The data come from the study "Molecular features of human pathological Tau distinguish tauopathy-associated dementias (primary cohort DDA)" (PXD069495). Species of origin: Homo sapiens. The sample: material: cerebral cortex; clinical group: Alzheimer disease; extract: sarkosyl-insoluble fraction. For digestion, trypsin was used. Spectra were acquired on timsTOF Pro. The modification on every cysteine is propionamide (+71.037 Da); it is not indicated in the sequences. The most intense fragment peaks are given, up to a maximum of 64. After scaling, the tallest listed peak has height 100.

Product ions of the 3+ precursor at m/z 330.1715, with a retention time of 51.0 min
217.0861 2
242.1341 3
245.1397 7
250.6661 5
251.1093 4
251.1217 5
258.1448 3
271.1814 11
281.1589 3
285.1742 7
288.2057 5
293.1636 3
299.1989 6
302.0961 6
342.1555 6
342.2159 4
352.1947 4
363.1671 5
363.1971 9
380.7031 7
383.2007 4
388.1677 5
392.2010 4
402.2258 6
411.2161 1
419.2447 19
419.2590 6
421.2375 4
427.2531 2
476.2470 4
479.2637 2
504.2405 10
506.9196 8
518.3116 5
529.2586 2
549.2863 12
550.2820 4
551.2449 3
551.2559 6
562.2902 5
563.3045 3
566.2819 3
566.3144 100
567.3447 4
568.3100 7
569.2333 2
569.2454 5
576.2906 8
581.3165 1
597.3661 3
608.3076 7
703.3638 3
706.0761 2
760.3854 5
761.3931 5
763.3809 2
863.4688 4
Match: DLGHFMLR - high
Modifications: none; Molecular formula: C44H69N13O11S; Theoretical neutral mass: 987.4960 Da; Error: -3.4 ppm; Share of listed intensity explained: 47%; Source protein: Flavin reductase (NADPH) (BLVRB, P30043); Protein positions: 180-187; Species: Homo sapiens; Neutral mass: 987.493 Da; Termini: one end was not made by the enzyme
Ions assigned:
217.0861 2 unknown
242.1341 3 unknown
245.1397 7 unknown
250.6661 5 unknown
251.1093 4 unknown
251.1217 5 unknown
258.1448 3 a3
271.1814 11 y2-NH3
281.1589 3 unknown
285.1742 7 unknown
288.2057 5 y2
293.1636 3 unknown
299.1989 6 unknown
302.0961 6 unknown
342.1555 6 b6-H2O^2
342.2159 4 unknown
352.1947 4 y5^2
363.1671 5 unknown
363.1971 9 unknown
380.7031 7 y6^2
383.2007 4 unknown
388.1677 5 unknown
392.2010 4 internal FML
402.2258 6 unknown
411.2161 1 unknown
419.2447 19 y3
419.2590 6 unknown
421.2375 4 unknown
427.2531 2 unknown
476.2470 4 unknown
479.2637 2 unknown
504.2405 10 unknown
506.9196 8 unknown
518.3116 5 unknown
529.2586 2 internal HFML
549.2863 12 y4-NH3
550.2820 4 unknown
551.2449 3 unknown
551.2559 6 unknown
562.2902 5 unknown
563.3045 3 unknown
566.2819 3 unknown
566.3144 100 y4
567.3447 4 unknown
568.3100 7 unknown
569.2333 2 unknown
569.2454 5 unknown
576.2906 8 unknown
581.3165 1 unknown
597.3661 3 unknown
608.3076 7 unknown
703.3638 3 y5
706.0761 2 unknown
760.3854 5 y6
761.3931 5 unknown
763.3809 2 unknown
863.4688 4 unknown